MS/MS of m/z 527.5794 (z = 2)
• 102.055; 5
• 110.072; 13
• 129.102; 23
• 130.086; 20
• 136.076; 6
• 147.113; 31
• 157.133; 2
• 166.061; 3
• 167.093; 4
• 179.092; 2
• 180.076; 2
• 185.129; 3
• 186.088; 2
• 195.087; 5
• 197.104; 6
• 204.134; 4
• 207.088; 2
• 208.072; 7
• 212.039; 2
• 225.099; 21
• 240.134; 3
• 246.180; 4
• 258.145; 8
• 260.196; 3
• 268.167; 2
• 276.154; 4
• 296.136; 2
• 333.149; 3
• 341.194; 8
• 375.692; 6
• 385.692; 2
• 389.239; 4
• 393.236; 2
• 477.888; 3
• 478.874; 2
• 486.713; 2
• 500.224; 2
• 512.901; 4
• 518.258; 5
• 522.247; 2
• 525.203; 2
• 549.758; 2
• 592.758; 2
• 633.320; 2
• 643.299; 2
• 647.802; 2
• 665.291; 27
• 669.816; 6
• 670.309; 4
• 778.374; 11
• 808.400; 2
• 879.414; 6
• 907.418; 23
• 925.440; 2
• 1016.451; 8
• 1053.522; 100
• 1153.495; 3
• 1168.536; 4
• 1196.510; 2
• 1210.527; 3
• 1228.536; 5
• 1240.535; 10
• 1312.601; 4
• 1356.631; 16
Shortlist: no peptide assigned
Precursor neutral mass: 1053.144 Da

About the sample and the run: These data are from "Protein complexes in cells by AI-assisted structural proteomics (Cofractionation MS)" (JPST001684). The sample was prepared from Bacillus subtilis subsp. subtilis str. 168. Recorded for this sample: strain: 168. Cleaved with trypsin. Note that the instrument was Q Exactive.